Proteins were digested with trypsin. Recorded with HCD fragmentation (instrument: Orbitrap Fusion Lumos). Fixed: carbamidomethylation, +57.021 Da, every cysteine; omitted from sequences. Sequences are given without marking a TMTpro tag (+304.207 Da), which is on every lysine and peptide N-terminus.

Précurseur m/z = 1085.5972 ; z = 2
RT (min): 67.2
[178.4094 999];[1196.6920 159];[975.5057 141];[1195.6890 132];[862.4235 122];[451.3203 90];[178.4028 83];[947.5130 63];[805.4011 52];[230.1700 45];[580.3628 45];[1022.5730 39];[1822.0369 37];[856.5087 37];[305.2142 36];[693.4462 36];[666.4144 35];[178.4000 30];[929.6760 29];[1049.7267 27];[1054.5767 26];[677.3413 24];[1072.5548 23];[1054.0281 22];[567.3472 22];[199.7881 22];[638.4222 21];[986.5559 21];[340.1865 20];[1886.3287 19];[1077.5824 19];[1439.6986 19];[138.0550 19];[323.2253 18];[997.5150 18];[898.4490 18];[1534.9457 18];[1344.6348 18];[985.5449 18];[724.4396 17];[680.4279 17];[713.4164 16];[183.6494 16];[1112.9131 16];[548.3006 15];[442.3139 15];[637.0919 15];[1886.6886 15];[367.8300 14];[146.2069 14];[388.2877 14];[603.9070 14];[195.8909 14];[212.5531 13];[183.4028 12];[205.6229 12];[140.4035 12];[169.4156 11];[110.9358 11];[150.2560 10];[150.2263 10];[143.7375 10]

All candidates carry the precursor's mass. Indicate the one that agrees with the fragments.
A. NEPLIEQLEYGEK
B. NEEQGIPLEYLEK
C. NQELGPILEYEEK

The answer is B, NEEQGIPLEYLEK. Series b and y, matched ions: 3 for A, 12 for B and 2 for C.

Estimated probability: 0.99
Annotation: y7 iso1 = 1196.6920, b6 = 975.5057, y7 = 1195.6890, b5 = 862.4235, y1 = 451.3203, a6 = 947.5130, b4 = 805.4011, y2 = 580.3628, y4 = 856.5087, whole tag = 305.2142, y3 = 693.4462, b3 = 677.3413, b7 = 1072.5548, y5 iso1 = 986.5559, internal PLE = 340.1865, y5 = 985.5449, b2 = 548.3006